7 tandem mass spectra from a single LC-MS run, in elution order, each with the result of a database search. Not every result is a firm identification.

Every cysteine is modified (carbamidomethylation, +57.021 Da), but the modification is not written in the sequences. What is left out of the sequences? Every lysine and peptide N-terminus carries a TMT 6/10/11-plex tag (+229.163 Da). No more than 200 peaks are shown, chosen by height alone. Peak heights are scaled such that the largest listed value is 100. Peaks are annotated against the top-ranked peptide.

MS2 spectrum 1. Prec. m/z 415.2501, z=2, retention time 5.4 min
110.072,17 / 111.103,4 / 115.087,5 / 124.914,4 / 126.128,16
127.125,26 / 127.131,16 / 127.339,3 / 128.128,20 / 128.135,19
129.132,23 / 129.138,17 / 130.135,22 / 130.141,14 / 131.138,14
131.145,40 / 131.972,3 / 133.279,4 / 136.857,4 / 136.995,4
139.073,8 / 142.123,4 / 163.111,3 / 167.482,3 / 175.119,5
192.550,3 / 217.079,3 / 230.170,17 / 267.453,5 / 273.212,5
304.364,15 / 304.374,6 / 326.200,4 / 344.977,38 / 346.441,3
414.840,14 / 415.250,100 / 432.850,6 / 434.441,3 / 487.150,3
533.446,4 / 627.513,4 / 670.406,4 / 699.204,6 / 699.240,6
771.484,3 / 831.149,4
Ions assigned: no ion series assigned
Putative IDs: unassigned

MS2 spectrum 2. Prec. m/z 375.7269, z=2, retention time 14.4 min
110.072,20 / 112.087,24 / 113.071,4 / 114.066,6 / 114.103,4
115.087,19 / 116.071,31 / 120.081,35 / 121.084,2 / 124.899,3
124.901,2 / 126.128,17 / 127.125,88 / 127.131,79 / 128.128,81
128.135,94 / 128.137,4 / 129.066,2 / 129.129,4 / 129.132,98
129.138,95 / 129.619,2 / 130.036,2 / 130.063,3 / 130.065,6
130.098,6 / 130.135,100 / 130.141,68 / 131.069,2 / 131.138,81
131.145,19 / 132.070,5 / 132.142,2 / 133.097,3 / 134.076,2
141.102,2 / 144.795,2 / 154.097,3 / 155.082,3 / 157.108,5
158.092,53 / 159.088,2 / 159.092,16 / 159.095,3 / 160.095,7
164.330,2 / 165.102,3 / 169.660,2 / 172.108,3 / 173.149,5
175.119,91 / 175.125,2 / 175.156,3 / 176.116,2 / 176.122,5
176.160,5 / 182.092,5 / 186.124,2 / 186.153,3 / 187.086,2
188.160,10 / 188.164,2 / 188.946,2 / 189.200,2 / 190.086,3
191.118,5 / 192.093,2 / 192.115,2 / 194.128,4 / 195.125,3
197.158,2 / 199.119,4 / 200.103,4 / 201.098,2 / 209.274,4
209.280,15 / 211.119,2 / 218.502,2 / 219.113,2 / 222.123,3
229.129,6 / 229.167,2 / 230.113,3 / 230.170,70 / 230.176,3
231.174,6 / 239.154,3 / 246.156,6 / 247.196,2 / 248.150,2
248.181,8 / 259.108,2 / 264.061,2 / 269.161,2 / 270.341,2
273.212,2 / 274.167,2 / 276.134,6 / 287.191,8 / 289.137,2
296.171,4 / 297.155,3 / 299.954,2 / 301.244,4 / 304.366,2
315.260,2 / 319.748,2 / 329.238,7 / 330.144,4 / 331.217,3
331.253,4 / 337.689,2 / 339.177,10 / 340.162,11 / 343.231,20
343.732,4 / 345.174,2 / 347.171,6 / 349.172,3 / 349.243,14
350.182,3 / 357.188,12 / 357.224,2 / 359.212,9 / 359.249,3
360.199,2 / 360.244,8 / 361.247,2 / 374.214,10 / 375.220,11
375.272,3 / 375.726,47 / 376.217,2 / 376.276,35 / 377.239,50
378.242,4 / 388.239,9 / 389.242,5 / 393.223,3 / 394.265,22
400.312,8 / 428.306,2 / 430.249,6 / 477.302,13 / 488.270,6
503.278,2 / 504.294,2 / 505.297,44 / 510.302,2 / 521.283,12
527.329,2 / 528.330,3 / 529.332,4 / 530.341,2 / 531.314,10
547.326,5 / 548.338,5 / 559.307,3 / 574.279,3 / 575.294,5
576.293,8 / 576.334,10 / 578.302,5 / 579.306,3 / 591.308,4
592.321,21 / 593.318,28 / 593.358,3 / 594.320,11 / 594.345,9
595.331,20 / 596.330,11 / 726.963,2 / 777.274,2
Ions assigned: no ion series assigned
Putative IDs: not identified

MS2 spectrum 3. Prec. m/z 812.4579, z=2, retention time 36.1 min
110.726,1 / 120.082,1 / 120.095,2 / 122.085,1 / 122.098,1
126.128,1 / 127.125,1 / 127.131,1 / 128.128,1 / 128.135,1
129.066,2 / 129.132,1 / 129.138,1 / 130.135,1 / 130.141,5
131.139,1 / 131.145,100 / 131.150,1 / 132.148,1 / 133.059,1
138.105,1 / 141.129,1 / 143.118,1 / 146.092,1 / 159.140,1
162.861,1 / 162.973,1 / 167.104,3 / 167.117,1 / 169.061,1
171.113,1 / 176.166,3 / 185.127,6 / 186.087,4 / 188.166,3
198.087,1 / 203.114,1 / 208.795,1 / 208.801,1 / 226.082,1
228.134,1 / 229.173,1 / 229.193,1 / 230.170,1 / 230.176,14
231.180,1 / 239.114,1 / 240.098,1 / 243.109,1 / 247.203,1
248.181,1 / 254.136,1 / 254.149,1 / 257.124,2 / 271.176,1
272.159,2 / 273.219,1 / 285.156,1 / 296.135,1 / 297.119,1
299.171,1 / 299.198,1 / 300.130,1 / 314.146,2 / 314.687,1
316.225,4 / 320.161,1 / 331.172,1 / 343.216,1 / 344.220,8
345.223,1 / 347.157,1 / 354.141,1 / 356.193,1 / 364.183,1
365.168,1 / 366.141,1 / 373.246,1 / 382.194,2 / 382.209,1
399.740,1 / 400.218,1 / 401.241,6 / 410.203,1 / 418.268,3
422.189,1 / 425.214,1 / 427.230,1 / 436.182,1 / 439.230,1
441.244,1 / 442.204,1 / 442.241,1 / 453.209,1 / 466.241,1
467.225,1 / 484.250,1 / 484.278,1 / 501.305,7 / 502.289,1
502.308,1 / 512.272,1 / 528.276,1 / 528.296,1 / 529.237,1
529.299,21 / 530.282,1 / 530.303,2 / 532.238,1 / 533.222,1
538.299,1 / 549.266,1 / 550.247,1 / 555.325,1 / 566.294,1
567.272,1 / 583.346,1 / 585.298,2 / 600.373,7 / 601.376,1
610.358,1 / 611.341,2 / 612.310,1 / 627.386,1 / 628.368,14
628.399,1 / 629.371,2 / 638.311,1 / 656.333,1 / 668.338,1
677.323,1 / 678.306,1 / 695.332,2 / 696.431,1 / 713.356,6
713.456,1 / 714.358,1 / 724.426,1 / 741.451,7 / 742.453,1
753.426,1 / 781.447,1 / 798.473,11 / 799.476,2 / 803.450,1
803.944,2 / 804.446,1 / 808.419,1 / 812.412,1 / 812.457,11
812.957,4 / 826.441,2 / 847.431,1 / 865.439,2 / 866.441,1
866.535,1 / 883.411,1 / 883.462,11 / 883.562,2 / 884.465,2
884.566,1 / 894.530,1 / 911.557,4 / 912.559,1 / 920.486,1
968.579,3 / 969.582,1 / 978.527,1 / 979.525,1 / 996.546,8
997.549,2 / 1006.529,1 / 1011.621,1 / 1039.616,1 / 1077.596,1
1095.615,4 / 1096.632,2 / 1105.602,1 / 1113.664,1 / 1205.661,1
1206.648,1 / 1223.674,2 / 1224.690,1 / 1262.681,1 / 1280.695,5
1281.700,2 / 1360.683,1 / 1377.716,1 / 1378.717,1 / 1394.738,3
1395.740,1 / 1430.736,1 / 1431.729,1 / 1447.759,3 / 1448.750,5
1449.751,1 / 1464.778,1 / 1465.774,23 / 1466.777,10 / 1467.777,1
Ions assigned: no ion series assigned
Putative IDs: no reliable match

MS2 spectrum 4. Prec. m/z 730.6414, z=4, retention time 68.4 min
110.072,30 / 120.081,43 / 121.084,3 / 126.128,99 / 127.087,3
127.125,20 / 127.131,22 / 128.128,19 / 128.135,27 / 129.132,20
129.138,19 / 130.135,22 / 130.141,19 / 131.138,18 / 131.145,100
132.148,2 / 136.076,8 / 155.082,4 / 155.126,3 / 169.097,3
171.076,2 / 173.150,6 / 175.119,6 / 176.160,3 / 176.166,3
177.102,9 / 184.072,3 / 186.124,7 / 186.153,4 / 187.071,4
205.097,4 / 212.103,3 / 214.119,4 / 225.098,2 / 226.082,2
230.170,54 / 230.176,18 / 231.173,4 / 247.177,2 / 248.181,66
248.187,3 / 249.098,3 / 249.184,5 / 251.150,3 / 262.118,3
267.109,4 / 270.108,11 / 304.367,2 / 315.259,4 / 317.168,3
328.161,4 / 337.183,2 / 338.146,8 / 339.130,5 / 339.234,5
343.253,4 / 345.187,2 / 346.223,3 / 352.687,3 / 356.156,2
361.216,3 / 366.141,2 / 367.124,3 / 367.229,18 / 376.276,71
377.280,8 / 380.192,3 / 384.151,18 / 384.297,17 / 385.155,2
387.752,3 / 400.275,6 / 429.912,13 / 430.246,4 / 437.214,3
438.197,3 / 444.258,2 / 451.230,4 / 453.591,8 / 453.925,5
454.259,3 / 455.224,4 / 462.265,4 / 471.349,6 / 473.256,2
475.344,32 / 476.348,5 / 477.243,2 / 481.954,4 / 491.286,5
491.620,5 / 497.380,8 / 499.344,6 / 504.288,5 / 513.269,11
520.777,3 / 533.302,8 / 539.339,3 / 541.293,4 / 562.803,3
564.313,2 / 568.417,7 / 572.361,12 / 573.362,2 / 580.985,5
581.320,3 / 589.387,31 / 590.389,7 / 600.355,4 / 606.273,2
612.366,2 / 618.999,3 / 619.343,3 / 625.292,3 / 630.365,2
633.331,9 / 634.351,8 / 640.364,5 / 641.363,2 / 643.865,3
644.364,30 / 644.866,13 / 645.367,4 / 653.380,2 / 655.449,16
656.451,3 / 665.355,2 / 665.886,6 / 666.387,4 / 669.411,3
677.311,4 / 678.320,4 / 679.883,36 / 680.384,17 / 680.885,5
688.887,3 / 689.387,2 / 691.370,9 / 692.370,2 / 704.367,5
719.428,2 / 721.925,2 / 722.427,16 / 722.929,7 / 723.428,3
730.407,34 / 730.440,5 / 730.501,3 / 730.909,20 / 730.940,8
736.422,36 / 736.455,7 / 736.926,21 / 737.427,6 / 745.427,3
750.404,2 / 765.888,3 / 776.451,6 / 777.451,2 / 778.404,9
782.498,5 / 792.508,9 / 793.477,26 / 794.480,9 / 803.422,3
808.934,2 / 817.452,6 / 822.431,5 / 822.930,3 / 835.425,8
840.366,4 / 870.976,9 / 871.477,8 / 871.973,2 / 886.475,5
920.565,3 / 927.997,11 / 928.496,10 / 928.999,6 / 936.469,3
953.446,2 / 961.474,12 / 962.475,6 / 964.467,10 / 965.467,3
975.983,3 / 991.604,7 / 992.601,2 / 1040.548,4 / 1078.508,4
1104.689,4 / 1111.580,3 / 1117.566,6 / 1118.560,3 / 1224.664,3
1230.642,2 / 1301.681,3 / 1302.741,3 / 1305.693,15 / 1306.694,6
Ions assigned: no ion series assigned
Putative IDs: no confident match

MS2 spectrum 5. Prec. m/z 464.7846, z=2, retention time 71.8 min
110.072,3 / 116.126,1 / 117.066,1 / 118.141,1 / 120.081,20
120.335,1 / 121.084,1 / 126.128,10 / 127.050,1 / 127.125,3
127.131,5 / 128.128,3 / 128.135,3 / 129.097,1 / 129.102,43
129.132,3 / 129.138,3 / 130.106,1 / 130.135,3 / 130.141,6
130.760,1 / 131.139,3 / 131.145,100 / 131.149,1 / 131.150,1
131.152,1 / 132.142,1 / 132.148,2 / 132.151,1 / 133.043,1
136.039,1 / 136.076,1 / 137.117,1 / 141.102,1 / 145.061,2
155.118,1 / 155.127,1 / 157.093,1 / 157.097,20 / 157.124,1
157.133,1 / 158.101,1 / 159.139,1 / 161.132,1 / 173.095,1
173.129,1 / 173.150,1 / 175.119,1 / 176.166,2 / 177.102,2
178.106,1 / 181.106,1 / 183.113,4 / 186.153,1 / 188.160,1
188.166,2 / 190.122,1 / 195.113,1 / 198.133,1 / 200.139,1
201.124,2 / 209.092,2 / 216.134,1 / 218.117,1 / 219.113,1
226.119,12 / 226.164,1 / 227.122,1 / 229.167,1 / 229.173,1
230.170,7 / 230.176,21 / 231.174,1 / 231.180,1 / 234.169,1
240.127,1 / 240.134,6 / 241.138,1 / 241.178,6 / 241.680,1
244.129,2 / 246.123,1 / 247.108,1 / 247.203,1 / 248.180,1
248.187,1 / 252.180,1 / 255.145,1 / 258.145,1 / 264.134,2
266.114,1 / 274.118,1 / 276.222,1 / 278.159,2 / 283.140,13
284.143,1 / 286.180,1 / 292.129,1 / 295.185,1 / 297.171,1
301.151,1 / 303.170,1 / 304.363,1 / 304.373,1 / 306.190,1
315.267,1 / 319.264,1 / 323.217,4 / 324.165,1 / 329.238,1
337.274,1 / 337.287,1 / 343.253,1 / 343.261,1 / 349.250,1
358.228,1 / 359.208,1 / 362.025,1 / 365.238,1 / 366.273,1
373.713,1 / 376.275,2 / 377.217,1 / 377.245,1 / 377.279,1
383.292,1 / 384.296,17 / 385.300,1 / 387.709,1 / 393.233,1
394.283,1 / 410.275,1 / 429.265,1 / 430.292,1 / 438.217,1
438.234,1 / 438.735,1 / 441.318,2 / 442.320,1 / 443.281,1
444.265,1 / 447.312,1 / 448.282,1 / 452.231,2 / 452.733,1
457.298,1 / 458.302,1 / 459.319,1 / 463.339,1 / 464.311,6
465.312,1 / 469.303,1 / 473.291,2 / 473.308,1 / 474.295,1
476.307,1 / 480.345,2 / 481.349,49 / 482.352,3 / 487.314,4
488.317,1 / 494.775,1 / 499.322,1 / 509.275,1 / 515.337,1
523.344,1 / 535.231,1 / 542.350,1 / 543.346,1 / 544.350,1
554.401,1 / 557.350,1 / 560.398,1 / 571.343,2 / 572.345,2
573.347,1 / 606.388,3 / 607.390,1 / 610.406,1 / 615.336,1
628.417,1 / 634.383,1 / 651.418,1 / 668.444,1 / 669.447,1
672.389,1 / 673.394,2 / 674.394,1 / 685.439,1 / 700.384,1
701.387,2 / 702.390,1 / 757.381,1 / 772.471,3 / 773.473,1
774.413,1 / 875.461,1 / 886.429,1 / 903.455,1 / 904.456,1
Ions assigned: no ion series assigned
Putative IDs: not identified

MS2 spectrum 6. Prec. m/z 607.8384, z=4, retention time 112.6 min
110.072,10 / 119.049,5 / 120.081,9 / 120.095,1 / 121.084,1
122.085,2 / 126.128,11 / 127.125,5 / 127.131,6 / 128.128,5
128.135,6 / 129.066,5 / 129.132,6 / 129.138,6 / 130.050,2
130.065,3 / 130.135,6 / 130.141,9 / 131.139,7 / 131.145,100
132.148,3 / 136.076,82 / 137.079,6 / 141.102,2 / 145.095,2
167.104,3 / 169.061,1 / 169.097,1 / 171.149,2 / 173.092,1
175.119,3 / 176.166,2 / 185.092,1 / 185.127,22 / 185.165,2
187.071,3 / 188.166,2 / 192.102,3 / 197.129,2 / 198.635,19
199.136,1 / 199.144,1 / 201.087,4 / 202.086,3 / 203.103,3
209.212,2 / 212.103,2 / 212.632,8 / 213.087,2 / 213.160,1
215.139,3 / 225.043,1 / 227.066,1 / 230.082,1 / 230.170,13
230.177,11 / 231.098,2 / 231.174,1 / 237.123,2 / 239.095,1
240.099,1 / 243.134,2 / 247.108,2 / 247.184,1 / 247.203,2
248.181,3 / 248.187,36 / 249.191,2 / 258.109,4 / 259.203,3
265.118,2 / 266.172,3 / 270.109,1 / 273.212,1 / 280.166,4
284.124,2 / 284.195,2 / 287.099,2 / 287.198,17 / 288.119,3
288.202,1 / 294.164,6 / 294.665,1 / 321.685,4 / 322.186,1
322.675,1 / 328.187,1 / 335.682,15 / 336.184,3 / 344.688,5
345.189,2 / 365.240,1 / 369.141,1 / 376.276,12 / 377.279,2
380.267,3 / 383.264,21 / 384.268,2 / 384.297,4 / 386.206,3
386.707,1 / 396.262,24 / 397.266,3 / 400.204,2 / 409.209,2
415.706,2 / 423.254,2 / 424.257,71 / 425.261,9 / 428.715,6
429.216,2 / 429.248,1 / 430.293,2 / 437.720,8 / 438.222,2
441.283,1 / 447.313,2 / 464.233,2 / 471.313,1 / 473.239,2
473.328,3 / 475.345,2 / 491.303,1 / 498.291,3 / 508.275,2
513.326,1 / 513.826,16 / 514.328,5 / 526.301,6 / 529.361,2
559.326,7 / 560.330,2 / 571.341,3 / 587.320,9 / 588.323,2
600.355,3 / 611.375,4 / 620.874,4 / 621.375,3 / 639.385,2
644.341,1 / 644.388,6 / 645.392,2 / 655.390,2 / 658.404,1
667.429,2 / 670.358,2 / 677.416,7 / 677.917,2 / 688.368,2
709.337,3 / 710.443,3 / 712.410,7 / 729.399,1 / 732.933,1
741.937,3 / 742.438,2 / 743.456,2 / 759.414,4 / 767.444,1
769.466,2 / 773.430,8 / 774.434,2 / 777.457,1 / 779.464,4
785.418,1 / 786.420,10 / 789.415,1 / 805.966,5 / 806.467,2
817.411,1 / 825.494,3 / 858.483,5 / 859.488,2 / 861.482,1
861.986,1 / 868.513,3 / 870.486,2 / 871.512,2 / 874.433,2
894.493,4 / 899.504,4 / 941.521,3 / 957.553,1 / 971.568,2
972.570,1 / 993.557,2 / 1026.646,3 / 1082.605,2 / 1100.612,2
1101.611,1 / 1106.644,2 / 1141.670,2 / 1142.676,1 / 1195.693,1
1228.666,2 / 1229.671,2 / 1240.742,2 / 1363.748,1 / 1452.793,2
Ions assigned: no ion series assigned
Putative IDs: no confident match

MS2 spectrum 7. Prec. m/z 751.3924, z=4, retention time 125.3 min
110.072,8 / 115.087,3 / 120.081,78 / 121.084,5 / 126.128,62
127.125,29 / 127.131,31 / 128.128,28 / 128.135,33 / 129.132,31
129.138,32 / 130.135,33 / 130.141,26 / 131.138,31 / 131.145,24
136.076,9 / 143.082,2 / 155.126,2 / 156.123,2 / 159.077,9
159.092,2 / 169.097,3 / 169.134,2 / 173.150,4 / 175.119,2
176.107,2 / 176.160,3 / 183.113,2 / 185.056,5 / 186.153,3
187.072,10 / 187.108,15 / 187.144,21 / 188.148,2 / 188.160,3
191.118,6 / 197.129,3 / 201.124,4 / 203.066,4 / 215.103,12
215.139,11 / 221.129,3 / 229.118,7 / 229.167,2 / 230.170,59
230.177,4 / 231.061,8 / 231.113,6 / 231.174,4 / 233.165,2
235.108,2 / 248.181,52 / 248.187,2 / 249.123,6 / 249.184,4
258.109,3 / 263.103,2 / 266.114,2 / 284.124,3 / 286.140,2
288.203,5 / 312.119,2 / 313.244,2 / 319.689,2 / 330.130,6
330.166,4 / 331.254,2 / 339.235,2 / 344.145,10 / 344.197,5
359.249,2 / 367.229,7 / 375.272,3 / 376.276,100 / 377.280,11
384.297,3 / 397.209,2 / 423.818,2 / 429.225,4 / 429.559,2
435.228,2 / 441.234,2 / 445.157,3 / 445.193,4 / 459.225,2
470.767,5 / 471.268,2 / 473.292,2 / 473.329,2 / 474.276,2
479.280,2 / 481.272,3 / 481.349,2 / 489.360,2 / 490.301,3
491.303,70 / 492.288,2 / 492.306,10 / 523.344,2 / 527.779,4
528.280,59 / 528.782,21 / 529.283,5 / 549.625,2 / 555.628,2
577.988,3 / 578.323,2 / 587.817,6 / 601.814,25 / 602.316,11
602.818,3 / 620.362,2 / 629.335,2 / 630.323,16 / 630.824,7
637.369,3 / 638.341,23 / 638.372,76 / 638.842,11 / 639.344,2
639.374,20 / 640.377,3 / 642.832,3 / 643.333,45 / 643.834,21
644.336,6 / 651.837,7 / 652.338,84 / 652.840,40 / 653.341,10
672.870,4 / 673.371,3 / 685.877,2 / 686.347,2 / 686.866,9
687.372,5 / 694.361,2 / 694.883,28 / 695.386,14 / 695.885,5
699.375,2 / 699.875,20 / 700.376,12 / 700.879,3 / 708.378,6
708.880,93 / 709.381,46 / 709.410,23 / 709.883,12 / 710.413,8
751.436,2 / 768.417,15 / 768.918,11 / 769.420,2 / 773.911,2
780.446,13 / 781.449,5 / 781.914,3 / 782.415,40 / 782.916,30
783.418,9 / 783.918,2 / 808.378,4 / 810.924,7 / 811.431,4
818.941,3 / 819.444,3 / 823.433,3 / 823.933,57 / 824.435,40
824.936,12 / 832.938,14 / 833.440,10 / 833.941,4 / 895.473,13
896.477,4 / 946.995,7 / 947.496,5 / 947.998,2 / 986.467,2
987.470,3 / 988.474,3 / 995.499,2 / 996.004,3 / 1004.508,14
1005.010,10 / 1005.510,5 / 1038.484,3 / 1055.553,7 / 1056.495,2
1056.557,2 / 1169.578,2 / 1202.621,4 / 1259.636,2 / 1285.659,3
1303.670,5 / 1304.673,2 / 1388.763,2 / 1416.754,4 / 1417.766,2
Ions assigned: no ion series assigned
Putative IDs: not identified

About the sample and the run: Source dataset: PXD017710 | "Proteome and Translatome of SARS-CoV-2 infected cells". The analysed material came from Homo sapiens. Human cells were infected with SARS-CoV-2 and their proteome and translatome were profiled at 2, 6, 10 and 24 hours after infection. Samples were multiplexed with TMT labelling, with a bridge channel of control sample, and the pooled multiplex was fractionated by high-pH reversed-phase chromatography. Experimental condition: run type: fraction series; material: cells; fraction: 5. Digestion was done with trypsin. MS2 spectra: HCD, acquired on Q Exactive HF.